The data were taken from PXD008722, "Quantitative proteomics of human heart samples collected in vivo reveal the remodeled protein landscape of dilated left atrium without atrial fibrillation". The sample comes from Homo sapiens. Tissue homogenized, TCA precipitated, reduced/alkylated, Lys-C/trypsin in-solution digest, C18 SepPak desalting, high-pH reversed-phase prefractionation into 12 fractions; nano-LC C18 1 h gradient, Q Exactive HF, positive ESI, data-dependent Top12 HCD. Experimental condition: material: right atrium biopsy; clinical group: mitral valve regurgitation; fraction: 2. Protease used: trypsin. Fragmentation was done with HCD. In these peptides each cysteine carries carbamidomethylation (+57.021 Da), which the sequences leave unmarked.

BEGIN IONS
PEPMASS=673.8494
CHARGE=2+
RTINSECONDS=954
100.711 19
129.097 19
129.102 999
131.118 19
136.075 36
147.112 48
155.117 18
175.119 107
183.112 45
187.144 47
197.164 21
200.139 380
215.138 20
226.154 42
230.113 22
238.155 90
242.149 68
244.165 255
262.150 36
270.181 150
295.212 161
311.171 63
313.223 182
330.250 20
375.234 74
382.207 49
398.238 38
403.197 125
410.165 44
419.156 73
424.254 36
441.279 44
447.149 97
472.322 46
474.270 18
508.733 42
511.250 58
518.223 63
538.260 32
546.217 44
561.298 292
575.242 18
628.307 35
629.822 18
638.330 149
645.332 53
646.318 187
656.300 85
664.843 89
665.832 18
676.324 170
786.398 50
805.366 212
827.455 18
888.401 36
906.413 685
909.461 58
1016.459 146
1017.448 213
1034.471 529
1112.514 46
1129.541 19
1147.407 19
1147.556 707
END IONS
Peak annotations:
mz,ion
175.119,y1 +R
262.150,y2 +S
375.234,y3 +L
561.298,y5 +GE
676.324,y6 +N[Deamidated]
805.366,y7 +E
906.413,y8 +T
1034.471,y9 +Q
1147.556,y10 +L
638.330,y11^2+ +K
200.139,b2 +AK
313.223,b3 +L
441.279,b4 +Q
786.398,b7 +TEN[Deamidated]
888.401,y8-H2O
1016.459,y9-H2O
1017.448,y9-NH3
508.733,y9-H2O^2+
1129.541,y10-H2O
629.822,y11-NH3^2+
183.112,b2-NH3
295.212,b3-H2O
424.254,b4-NH3
664.843,p-H2O^2+
230.113,internal QT
242.149,internal LQ
Best hit: AKLQTEN[Deamidated]GELSR, almost certain
PTMs: deamidation on N7; Calculated mass: 1345.6838 Da; Precursor error: +0.4 ppm; Matched intensity: 59%; Backbone bonds with an ion: 10 of 11; Observed mass: 1345.684 Da; Residues whose order the peaks leave open: G8-E9